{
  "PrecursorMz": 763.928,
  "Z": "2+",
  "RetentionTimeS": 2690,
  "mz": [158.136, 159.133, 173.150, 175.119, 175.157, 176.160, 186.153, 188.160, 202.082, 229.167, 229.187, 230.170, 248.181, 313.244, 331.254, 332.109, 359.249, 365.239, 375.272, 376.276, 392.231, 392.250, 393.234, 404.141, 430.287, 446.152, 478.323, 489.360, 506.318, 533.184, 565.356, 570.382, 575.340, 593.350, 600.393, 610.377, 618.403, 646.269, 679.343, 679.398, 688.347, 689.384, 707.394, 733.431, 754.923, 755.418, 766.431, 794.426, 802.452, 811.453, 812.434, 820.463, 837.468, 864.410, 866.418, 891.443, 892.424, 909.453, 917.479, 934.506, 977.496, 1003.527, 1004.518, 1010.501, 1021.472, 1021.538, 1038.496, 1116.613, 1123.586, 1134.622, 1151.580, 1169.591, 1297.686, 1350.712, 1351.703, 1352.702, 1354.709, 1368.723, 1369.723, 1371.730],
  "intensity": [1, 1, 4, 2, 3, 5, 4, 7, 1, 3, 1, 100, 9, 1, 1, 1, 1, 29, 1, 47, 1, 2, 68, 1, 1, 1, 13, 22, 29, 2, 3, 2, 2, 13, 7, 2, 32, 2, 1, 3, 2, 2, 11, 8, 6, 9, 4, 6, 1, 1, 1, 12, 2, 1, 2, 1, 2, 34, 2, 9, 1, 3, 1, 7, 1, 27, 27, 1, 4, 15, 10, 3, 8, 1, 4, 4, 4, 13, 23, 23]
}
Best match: [TMT6plex]-YISNSDEIK[TMT6plex] (confidence 99%)
Formula: C62[13C]8H113N13[15N]2O22 | Matched intensity: 79% | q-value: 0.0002 | From protein: Putative pheromone response factor (CheB42a, Q8T0X9) | Location: 126-134
What each peak is: 202.082: int(SN) | 230.170: tag ion | 332.109: int(SDE) | 359.249: y(1)-NH3 | 365.239: a(1) | 376.276: y(1) | 393.234: b(1) | 404.141: int(SNSD) | 446.152: int(NSDE) | 478.323: a(2) | 489.360: y(2) | 506.318: b(2) | 565.356: a(3) | 575.340: b(3)-H2O | 593.350: b(3) | 600.393: y(3)-H2O | 618.403: y(3) | 679.398: a(4) | 689.384: b(4)-H2O | 707.394: b(4) | 733.431: y(4) | 754.923: precursor-H2O^2 | 755.418: precursor-NH3^2 | 766.431: a(5) | 794.426: b(5) | 802.452: y(5)-H2O | 820.463: y(5) | 891.443: b(6)-H2O | 892.424: b(6)-NH3 | 909.453: b(6) | 917.479: y(6)-NH3 | 934.506: y(6) | 1003.527: y(7)-H2O | 1004.518: y(7)-NH3 | 1010.501: a(7) | 1021.472: b(7)-NH3 | 1021.538: y(7) | 1038.496: b(7) | 1116.613: y(8)-H2O | 1123.586: a(8) | 1134.622: y(8) | 1151.580: b(8)

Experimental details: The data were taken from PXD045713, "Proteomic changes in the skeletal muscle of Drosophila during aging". The sample under study is from Drosophila melanogaster. Sample details: run type: fraction series; strain: w1118; material: thorax (skeletal muscle), male; mixed conditions: age 1 week and 8 weeks; fraction: 15. The protein sample was treated with trypsin for digestion. Peptides were fragmented with HCD and the spectra were recorded on Orbitrap Fusion.